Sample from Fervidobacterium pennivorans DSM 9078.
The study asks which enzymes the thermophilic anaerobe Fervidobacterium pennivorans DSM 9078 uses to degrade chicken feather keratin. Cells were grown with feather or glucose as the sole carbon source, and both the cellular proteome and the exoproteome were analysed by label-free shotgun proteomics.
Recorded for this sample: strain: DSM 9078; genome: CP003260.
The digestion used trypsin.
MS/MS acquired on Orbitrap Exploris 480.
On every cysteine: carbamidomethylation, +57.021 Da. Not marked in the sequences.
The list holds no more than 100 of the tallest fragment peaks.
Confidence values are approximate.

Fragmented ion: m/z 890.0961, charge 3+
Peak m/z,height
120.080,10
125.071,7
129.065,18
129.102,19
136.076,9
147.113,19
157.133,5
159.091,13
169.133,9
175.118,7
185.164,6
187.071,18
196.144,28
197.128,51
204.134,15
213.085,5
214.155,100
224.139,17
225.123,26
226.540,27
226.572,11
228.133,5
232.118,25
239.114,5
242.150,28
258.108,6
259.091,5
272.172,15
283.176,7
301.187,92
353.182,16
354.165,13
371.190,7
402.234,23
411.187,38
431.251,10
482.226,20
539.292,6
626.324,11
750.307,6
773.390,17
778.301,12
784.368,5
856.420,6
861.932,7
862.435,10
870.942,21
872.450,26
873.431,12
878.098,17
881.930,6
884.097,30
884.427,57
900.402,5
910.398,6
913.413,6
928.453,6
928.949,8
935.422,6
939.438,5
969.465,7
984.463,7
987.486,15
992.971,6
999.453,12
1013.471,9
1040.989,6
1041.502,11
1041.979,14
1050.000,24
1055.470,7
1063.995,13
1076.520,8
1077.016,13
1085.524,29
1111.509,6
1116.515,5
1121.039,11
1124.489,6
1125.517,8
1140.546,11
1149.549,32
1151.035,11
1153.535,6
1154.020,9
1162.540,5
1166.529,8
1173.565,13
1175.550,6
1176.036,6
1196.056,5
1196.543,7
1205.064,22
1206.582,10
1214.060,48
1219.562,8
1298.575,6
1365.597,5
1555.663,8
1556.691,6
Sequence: QIEGAANEDGRGPSIWDVFSHTPGK (confidence 99%)
Mods: none
Precursor error: -0.5 ppm
Explained intensity: 68%
Cleavages seen: 18 of 24
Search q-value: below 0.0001
Peptide ends: one end was not made by the enzyme
Residues whose order the peaks leave open: Q1-I2, G10-I15
Peak assignments: 120.08 is imm F, 129.07 is internal GA, 129.10 is y1-H2O, 147.11 is y1, 159.09 is imm W, 187.07 is internal EG, 204.13 is y2, 214.16 is a2, 224.14 is b2-H2O, 225.12 is b2-NH3, 239.11 is internal HT, 242.15 is b2, 258.11 is internal EGA, 283.18 is y3-H2O, 301.19 is y3, 353.18 is b3-H2O, 354.17 is b3-NH3, 371.19 is b3, 402.23 is y4, 411.19 is b4-NH3, 482.23 is b5-NH3, 539.29 is y5, 626.32 is y6, 773.39 is y7, 861.93 is y16-H2O²⁺, 862.44 is y16-NH3²⁺, 870.94 is y16²⁺, 872.45 is y8, 884.10 is p-H2O³⁺, 884.43 is p-NH3³⁺, 910.40 is b9-H2O, 928.45 is y17²⁺, 928.95 is y17²⁺ M+1, 939.44 is b18-H2O²⁺, 969.47 is y9-H2O, 984.46 is y18-NH3²⁺, 987.49 is y9, 992.97 is y18²⁺, 1013.47 is b19-NH3²⁺, 1040.99 is y19-H2O²⁺, 1050.00 is y19²⁺, 1076.52 is y20-H2O²⁺, 1077.02 is y20-NH3²⁺, 1085.52 is y20²⁺, 1121.04 is y21²⁺, 1124.49 is b11-NH3, 1125.52 is b21-NH3²⁺, 1140.55 is y22-H2O²⁺, 1149.55 is y22²⁺, 1173.57 is y10, 1175.55 is b22-H2O²⁺, 1176.04 is b22-NH3²⁺, 1205.06 is y23-H2O²⁺, 1214.06 is y23²⁺, 1365.60 is b14-NH3